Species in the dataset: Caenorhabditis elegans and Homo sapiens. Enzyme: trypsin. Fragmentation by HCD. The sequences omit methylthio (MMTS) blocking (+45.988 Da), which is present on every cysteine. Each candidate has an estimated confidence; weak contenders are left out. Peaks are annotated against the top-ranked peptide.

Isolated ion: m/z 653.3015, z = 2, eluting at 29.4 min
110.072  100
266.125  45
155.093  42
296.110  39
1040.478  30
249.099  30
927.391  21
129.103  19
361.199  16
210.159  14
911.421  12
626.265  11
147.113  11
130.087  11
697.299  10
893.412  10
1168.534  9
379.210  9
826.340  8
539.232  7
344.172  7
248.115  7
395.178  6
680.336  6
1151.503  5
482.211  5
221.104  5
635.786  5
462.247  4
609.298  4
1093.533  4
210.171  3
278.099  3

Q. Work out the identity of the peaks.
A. {"imm H": 110.072, "y1-18": 129.103, "y1-17": 130.087, "y1": 147.113, "b2-18": 248.115, "b2-17": 249.099, "b2": 266.125, "y2-18": 278.099, "y2": 296.110, "b3-18": 361.199, "b3": 379.210, "y3": 395.178, "b4-18": 462.247, "y4": 482.211, "y5": 539.232, "b5": 609.298, "y6": 626.265, "b6": 680.336, "y7": 697.299, "y8": 826.340, "b9-18": 893.412, "b9": 911.421, "y9": 927.391, "y10": 1040.478, "y11-17": 1151.503, "y11": 1168.534}

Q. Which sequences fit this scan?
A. {"HQLTEASGSVCK": "99%"}

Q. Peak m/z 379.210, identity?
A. It is b3 at m/z 379.210: the first 3 residues (HQL), charge 1+.